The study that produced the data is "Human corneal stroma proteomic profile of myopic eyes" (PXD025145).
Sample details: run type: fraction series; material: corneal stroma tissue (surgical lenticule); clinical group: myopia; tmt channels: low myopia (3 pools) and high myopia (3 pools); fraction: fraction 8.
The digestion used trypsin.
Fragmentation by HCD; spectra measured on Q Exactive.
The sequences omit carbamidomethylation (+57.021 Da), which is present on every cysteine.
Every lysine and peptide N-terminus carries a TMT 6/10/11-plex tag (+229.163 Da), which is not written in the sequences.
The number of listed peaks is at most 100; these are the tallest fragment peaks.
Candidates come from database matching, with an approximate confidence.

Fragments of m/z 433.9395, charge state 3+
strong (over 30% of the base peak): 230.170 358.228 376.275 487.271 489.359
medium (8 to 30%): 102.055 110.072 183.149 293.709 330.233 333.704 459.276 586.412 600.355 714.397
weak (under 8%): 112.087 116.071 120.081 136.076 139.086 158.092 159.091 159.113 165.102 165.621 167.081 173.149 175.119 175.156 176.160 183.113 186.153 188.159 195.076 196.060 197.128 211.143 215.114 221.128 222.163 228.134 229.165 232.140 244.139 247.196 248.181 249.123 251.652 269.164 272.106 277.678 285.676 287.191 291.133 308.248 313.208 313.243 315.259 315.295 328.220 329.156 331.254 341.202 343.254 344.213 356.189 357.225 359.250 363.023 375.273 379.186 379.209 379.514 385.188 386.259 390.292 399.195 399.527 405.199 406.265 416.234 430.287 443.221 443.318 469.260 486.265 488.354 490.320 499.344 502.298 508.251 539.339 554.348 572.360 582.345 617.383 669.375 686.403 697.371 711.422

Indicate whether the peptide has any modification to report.
Negative.

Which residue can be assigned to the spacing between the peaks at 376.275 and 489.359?
The two peaks differ by 113.084; this matches leucine or isoleucine (L/I), residue mass 113.084.

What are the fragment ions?
376.275 y1 | 489.359 y2 | 586.412 y3 | 293.709 y3^2 | 358.228 b1 | 487.271 b2 | 600.355 b3 | 714.397 b4 | 359.250 y1-NH3 | 469.260 b2-H2O | 582.345 b3-H2O | 697.371 b4-NH3 | 330.233 a1 | 459.276 a2 | 572.360 a3 | 686.403 a4 | 183.149 internal PL-CO | 211.143 internal PL | 228.134 internal LN | 102.055 imm(E) | 230.170 intact tag

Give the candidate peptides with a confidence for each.
QELNPLK (high)